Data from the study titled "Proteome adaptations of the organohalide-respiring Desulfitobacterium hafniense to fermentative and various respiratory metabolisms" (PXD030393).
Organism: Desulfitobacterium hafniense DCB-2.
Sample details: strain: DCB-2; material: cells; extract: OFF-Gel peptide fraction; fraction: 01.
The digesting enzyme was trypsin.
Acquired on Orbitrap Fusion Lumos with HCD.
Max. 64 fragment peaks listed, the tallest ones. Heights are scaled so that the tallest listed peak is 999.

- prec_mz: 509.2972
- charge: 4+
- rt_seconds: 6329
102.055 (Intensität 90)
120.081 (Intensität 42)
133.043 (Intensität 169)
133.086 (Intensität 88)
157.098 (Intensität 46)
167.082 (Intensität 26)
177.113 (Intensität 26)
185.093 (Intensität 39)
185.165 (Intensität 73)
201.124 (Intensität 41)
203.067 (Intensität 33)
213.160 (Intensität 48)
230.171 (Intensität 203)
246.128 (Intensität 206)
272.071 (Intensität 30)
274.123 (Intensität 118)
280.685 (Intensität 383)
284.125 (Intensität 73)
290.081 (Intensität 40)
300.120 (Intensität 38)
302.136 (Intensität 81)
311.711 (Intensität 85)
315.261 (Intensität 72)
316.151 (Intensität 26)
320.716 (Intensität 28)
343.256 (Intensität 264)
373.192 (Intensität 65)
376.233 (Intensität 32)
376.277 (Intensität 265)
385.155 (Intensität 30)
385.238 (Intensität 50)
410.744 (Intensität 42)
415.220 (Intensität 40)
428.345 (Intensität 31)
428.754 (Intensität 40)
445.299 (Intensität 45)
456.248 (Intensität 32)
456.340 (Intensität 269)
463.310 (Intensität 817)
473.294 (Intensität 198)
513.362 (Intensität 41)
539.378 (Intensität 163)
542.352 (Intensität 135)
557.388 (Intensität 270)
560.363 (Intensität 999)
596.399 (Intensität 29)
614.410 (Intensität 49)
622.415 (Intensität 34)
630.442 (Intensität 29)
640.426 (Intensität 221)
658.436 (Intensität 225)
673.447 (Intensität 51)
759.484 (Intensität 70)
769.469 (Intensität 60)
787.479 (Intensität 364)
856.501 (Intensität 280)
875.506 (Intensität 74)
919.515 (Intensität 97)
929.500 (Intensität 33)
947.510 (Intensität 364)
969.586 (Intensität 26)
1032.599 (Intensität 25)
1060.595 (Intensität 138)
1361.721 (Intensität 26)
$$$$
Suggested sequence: (tmt)-LLTTEC(cam)LVSDIPSK(tmt) - 99%
PTMs: a TMT 6/10/11-plex tag on the N-terminus, carbamidomethylation on C6 and a TMT 6/10/11-plex tag on K14; Calculated monoisotopic mass: 2033.1484 Da; Precursor mass error: +5.5 ppm; Share of listed intensity explained: 85%; Cleavages seen: 12 of 13; Protein: Chaperonin GroEL (groEL, B8FNT7); Protein's organism: Desulfitobacterium hafniense; Residues whose order the peaks leave open: S9-D10
What each peak is:
560.363: y3
463.310: y2
280.685: y3(2+)
787.479: b5
947.510: b6
557.388: b3
456.340: b2
376.277: y1
343.256: b1
658.436: b4
640.426: b4-H2O
246.128: internal C(cam)L-CO
230.171: cleaved tag
133.043: immonium C(cam)
539.378: b3-H2O
1060.595: b7
542.352: y3-H2O
274.123: internal C(cam)L
919.515: a6
102.055: immonium E
302.136: internal VSD
875.506: y6
284.125: internal VSD-H2O
185.165: internal LV-CO
315.261: a1
759.484: a5
373.192: internal C(cam)LV
769.469: b5-H2O
673.447: y4
213.160: internal LV
157.098: internal PS-CO
445.299: y2-H2O
415.220: internal LVSD
290.081: internal EC(cam)
185.093: internal PS
929.500: b6-H2O
203.067: internal SD
428.345: a2
272.071: internal EC(cam)-H2O
630.442: a4
1361.721: b10
167.082: internal PS-H2O
316.151: internal SDI
1032.599: a7